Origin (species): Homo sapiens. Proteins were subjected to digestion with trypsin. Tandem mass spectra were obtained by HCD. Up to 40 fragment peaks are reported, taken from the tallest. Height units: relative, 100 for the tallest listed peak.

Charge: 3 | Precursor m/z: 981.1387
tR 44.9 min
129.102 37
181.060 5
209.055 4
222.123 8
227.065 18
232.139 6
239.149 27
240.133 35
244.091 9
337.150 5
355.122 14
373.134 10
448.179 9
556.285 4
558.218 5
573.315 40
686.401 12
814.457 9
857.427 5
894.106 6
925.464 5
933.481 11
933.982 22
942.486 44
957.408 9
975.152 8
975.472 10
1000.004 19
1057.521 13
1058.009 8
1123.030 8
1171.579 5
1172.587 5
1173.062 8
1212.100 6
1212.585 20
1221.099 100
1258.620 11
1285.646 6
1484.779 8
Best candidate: EDQKPVMDDQRDLISNNEQLPMLGR
Reliability: 0.99
PTMs: none | Elemental formula: C121H201N37O44S2 | Calculated mass: 2940.4070 Da | Error: -4.3 ppm | Share of listed intensity explained: 70% | Species: Homo sapiens | Neutral mass: 2940.394 Da | Residues the ladder does not order: E1-Q3, Q10-D12, N16-E18, P21-L23, G24-R25
Ion assignments: b2-H2O = 227.065, y2 = 232.139, internal DQ = 244.091, b3-H2O = 355.122, b3 = 373.134, y5-NH3 = 556.285, internal PVMDD = 558.218, y5 = 573.315, y6 = 686.401, y7 = 814.457, y16-H2O++ = 933.481, y16-NH3++ = 933.982, y16++ = 942.486, parent-H2O+++ = 975.152, parent-NH3+++ = 975.472, y17++ = 1000.004, y18++ = 1057.521, y19++ = 1123.030, y10 = 1171.579, y20++ = 1172.587, y21-H2O++ = 1212.100, y21-NH3++ = 1212.585, y21++ = 1221.099, y11 = 1258.620, y13 = 1484.779